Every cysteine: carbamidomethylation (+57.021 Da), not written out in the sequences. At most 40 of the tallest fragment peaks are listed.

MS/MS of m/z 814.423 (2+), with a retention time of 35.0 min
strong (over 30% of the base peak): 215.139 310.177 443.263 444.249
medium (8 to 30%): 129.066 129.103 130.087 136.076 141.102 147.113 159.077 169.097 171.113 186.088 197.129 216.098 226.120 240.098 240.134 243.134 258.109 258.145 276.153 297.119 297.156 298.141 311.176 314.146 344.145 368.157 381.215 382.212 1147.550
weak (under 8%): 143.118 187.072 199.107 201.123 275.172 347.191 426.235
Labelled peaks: y1-18 at 129.103, y1-17 at 130.087, a2 at 143.118, y1 at 147.113, b2 at 171.113, b4-18 at 311.176
Interpretation: LGASVTGIDPVDENIK - 0.60; or MTGTRLASLASQTYK - 0.15; or something else - 0.25
The evidence is split between these peptides.

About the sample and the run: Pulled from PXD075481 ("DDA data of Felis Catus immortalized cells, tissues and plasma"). Taxonomy: Felis catus. Resource study building a PeptideAtlas of the domestic cat proteome from immortalized feline cell lines, several tissues and serum using DDA proteomics. Tissues come from a single healthy cat, acquired as technical replicate runs; the aim is identification coverage, not comparison between groups. Experimental condition: material: brain tissue; health: healthy. Proteolytic enzyme: trypsin. Spectra were recorded on Q Exactive HF using HCD fragmentation.